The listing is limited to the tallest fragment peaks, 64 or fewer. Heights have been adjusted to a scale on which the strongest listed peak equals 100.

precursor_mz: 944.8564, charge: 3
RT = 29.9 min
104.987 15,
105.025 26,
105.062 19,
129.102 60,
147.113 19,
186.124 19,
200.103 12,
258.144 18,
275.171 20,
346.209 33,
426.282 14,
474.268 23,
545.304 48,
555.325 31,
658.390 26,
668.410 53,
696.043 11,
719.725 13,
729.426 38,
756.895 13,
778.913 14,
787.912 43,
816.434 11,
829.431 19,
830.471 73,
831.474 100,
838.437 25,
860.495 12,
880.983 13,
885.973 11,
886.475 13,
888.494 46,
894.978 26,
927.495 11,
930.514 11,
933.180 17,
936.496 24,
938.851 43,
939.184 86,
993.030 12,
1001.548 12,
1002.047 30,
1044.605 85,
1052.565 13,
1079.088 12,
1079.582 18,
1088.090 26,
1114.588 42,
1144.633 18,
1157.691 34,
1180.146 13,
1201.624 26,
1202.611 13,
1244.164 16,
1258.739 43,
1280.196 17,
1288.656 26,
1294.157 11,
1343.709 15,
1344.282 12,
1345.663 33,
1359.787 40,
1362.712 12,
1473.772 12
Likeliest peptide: GRIVEIYGPESSGKTTLTLTAIAQAQK
Estimated probability: 99%
Runners-up: none
Mods: none
Elemental formula: C124H210N34O41
Intensity explained: 83%
Source protein: Protein RecA (recA, B2UPW5)
Location: 71-97
Order not shown by the fragments: G1-V4, P9-E10, G13-K14, T18-L19
Fragment assignments:
  147.113 y1 +K
  275.171 y2 +Q
  346.209 y3 +A
  474.268 y4 +Q
  545.304 y5 +A
  658.390 y6 +I
  729.426 y7 +A
  830.471 y8 +T
  1044.605 y10 +TL
  1157.691 y11 +L
  1258.739 y12 +T
  1359.787 y13 +T
  1001.548 y20++
  426.282 b4
  555.325 b5 +E
  668.410 b6 +I
  831.474 b7 +Y
  888.494 b8 +G
  1114.588 b10 +PE
  1201.624 b11 +S
  1288.656 b12 +S
  1473.772 b14 +GK
  787.912 b15++ +T
  838.437 b16++ +T
  894.978 b17++ +L
  1002.047 b19++ +TL
  1052.565 b20++ +T
  1088.090 b21++ +A
  1144.633 b22++ +I
  1180.146 b23++ +A
  129.102 y1-H2O
  258.144 y2-NH3
  778.913 b15-H2O++
  829.431 b16-H2O++
  885.973 b17-H2O++
  936.496 b18-H2O++
  993.030 b19-H2O++
  1079.088 b21-H2O++
  1079.582 b21-NH3++
  860.495 a8
  938.851 parent-H2O+++
  939.184 parent-NH3+++
  186.124 internal GK
  200.103 internal AQ
  886.475 b17-H2O++ isotope

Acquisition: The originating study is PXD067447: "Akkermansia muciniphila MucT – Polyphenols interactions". Sample: Akkermansia muciniphila ATCC BAA-835. Sample details: strain: MucT (ATCC BAA-835); material: cells; medium: basal medium; treatment: vehicle control; time: 21 h. The digest was prepared with trypsin. Setup: Orbitrap Exploris 480, HCD.